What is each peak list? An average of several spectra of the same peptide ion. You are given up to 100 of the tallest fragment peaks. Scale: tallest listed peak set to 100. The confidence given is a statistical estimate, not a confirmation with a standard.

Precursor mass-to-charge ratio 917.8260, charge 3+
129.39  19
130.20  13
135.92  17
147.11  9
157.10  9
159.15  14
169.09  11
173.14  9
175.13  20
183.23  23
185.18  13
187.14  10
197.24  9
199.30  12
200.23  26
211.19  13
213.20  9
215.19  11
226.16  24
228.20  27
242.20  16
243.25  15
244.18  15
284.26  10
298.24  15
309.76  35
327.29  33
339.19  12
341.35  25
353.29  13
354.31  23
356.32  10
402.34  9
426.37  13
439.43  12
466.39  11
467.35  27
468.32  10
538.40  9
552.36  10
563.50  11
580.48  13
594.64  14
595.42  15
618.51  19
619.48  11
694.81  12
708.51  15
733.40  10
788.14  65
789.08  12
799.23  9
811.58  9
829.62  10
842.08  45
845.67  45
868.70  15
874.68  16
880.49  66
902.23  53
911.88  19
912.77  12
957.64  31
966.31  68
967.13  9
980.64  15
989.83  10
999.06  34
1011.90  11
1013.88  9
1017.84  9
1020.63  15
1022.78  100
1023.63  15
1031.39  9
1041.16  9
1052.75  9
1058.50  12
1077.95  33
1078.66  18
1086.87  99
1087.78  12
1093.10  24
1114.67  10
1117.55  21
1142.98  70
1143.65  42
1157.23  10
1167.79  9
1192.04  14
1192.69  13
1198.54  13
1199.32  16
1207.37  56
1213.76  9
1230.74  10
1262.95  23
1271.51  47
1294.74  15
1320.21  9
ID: LPQQLQLQIDGETLVASAIDAESRR
Probability: 0.99
Modifications: none
Formula: C117H199N35O41
Share of listed intensity explained: 44%
Stretches of unproven order: G11-E12, T13-A16, S17-I19, A21-E22, S23-R24
Ions assigned:
175.13 y1
183.23 a2
211.19 b2
309.76 y5(2+)
339.19 b3
467.35 b4
468.32 b4+i
580.48 b5
618.51 y5
694.81 y13(2+)
708.51 b6
733.40 y6
788.14 y15(2+)
845.67 y16(2+)
874.68 b16(2+)
880.49 y24(3+)
902.23 y17(2+)
966.31 y18(2+)
1022.78 y19(2+)
1058.50 y10-NH3 or b20-H2O(2+)
1086.87 y20(2+)
1142.98 y21(2+)
1167.79 b22(2+)
1207.37 y22(2+)
1271.51 y23(2+)

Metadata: Origin (species): Zea mays. Tandem mass spectra were obtained by HCD. Fragments were measured at unit resolution, so match them within 0.5 m/z.